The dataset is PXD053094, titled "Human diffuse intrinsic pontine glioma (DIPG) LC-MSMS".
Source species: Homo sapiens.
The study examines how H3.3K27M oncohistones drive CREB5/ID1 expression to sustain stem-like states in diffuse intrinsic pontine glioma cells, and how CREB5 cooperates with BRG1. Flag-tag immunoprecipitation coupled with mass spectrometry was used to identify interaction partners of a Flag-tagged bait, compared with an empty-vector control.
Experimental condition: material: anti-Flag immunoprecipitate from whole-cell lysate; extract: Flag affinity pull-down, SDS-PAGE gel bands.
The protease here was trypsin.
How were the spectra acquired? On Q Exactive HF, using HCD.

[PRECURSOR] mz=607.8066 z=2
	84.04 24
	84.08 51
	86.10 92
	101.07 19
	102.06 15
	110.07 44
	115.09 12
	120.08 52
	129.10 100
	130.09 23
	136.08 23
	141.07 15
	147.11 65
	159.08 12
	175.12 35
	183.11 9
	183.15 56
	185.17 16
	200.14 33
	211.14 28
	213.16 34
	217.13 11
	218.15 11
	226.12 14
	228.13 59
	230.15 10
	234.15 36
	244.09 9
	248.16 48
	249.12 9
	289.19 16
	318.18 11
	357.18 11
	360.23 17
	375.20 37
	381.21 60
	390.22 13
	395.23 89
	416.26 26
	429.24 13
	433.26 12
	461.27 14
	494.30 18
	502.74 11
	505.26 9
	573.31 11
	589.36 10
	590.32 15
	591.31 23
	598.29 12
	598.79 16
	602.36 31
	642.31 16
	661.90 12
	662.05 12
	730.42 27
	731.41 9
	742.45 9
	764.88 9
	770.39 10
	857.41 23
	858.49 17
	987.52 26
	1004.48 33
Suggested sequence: PLFSQHTAADK - probable, 90%
Mass error: -8.6 ppm; Bond coverage: 5 of 10; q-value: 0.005; Protein match: Pre-rRNA-processing protein TSR1 homolog (TSR1, Q2NL82); Residues: 627-637; Precursor neutral mass: 1213.599 Da; Specificity: one end was not made by the enzyme; Stretches of unproven order: P1-L2, Q5-H6, T7-D10
Annotation:
| m/z | ion |
|---|---|
| 84.04 | Imm-Q-NH3 |
| 84.08 | Imm-K-NH3 |
| 86.10 | Imm-L/I |
| 101.07 | Imm-Q |
| 110.07 | Imm-H |
| 120.08 | Imm-F |
| 129.10 | y1-H2O |
| 130.09 | y1-NH3 |
| 147.11 | y1 |
| 183.15 | a2 |
| 211.14 | b2 |
| 502.74 | y9^2 |
| 505.26 | y5 |
| 770.39 | y7 |
| 857.41 | y8 |
| 1004.48 | y9 |